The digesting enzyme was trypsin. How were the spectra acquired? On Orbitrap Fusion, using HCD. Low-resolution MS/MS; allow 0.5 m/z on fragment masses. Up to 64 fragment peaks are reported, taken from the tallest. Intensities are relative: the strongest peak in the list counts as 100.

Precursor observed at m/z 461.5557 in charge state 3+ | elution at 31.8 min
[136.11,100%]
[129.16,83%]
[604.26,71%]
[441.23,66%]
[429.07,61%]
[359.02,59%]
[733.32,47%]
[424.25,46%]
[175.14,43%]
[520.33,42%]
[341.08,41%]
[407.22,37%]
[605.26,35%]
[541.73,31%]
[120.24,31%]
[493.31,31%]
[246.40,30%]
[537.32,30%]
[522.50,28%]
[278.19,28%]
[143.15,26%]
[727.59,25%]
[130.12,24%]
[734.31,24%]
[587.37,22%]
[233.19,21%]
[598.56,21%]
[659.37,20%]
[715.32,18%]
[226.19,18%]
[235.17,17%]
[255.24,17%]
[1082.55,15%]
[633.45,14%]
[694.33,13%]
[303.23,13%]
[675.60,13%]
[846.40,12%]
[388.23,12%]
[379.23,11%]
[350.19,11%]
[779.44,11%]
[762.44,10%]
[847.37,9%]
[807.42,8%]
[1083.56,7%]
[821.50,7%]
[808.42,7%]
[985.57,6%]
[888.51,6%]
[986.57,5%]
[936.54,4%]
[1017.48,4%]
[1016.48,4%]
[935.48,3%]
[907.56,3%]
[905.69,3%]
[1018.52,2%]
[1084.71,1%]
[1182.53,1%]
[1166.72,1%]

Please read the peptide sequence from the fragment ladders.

The 3+ precursor at m/z 461.5557 corresponds to a neutral mass of 1381.645 Da.

Beginning at water plus a proton (19.018), read the y ions from the C-terminus:
y1 175.14: +156.12 = R
y2 278.19: +103.05 = C
y3 441.23: +163.04 = Y
y4 604.26: +163.03 = Y
y5 733.32: +129.06 = E
y6 846.40: +113.08 = L/I
y8 1016.48: +170.08 = possibly A + V, or G + L/I (order not shown)
What remains between the final y ion and the whole peptide (MH+)? 366.17 = an open gap

Series: b; read from: N-terminus; start: a proton (1.007):
b(n) 424.25: +423.24 = an open gap
b(n) 537.32: +113.07 = L/I
b(n) 779.44: +242.12 = possibly E + L/I, or K/Q + N (order not shown)

Given the precursor mass, the b ion at 424.25 and the y ion at 1016.48 break bonds that are 57.07 apart: G

These steps get as far as [366.17 Da]GLLEYYCR, leaving the gaps open. L stands for leucine or isoleucine, which have the same mass.

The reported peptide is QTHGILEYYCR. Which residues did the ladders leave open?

QTH accounts for the 366.17 gap (calc. 366.165).
The peptide's calculated mass is 1381.645 Da.

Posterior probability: 0.99
Matched peaks:
imm. Y 136.11
y1 175.14
y2 278.19
b3-NH3 350.19
b4-NH3 407.22
b4 424.25
y3 441.23
b5 537.32
y4 604.26
y4+i 605.26
y5-H2O 715.32
y5 733.32
y5+i 734.31
b7-NH3 762.44
b7 779.44
y6 846.40
y8 1016.48